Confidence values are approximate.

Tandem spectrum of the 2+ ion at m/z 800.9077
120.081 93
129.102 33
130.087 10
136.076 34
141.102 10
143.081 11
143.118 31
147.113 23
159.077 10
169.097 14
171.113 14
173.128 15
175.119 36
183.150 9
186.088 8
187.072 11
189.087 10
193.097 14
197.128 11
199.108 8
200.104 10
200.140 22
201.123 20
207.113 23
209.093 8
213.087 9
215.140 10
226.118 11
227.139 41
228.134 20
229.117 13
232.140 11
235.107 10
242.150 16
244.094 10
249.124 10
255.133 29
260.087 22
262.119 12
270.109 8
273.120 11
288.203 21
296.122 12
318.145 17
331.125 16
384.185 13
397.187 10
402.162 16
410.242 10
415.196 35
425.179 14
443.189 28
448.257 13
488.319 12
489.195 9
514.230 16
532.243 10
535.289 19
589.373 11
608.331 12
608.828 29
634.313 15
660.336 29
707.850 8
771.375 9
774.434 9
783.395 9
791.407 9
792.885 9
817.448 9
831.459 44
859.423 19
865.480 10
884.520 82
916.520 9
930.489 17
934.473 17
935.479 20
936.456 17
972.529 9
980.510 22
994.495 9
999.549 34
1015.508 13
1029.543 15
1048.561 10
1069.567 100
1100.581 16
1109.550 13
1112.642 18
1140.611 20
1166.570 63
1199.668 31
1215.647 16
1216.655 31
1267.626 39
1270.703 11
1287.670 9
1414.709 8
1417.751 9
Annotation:
m/z 175.119: y1
m/z 232.140: y2
m/z 260.087: b3
m/z 331.125: b4
m/z 402.162: b5
m/z 489.195: b6
m/z 884.520: y8
m/z 999.549: y9
m/z 1112.642: y10
m/z 1199.668: y11
m/z 1270.703: y12
Likeliest peptide: SGDAASLDPELTVLGR (probable)
Elemental formula: C67H113N19O26 | Calculated monoisotopic mass: 1599.8104 Da | Mass error: -6.0 ppm | Matched intensity: 15% | Bond coverage: 8 of 15 | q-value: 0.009 | Observed mass: 1599.801 Da | Stretches of unproven order: S1-D3, P9-L14

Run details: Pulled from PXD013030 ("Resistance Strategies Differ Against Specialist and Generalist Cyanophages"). Protein cleavage by trypsin. Precursors were fragmented using HCD; instrument: Q Exactive.